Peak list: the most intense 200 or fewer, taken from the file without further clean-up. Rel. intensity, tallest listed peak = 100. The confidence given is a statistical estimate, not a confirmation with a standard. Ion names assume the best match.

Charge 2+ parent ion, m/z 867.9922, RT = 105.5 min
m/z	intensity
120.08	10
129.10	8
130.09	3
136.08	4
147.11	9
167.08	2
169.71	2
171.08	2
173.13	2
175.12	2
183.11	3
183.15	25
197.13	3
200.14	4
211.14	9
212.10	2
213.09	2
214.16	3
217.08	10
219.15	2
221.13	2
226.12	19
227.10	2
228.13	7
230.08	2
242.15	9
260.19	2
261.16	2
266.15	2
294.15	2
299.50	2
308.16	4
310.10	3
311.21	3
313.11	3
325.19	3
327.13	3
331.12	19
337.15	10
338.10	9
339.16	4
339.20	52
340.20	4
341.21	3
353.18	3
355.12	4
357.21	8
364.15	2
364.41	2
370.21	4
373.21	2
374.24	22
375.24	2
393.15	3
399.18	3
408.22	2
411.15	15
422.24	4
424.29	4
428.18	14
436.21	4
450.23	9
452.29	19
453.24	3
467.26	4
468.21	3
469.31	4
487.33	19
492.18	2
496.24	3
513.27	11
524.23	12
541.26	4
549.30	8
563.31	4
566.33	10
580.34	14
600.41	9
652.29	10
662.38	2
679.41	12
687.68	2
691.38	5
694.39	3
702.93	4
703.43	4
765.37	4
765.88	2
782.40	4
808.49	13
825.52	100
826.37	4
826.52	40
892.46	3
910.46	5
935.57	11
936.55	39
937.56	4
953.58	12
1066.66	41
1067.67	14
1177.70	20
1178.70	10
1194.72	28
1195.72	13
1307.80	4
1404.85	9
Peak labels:
ion	m/z
y1	147.11
y2	260.19
y3	374.24
y4	487.33
y5	600.41
y7	825.52
y8	953.58
y9	1066.66
y10	1194.72
y11	1307.80
y12	1404.85
y12++	702.93
b2	217.08
b3	331.12
b4	428.18
b5	541.26
b7	782.40
b8	910.46
y1-H2O	129.10
y1-NH3	130.09
y3-NH3	357.21
y4-H2O	469.31
y7-NH3	808.49
y8-NH3	936.55
y10-NH3	1177.70
b3-H2O	313.11
b4-NH3	411.15
b5-NH3	524.23
b6-NH3	652.29
b7-NH3	765.37
b8-H2O	892.46
a5	513.27
internal PI-CO	183.15
internal IN-CO	200.14
internal PI	211.14
internal NP	212.10
internal IQ-CO	214.16
internal QP	226.12
internal IN	228.13
internal DN	230.08
internal IQ	242.15
internal NPI	325.19
internal DNP	327.13
internal PIQ	339.20
internal LIN	341.21
internal QLQ	370.21
internal PIQL	452.29
internal QLQP	467.26
internal PQLIN	566.33
internal PIQLQ	580.34
internal PQLINL	679.41
internal PIQ 13C	340.20
y3 13C	375.24
y12++ 13C	703.43
y7 13C	826.52
y8-NH3 13C	937.56
y9 13C	1067.67
y10-NH3 13C	1178.70
y10 13C	1195.72
Ranking:
* TDNPIQLQPQLINLK (prob. 0.99)
Formula: C77H131N21O24; Calculated mass: 1733.9676 Da; Mass error: +1.3 ppm; Intensity explained: 81%; Backbone bonds with an ion: 12 of 14; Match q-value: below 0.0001; Protein match: Integrin beta (MEDL_31186, A0A8S3SKP9); Protein positions: 129-143; Organism: Mytilus edulis

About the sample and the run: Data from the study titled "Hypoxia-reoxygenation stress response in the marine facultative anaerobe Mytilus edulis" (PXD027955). The sample was taken from Mytilus edulis. Recorded for this sample: material: digestive gland mitochondria; extract: phosphoprotein enrichment; treatment: normoxic control. Proteins were subjected to digestion with trypsin. The experiment used Q Exactive as its mass spectrometer.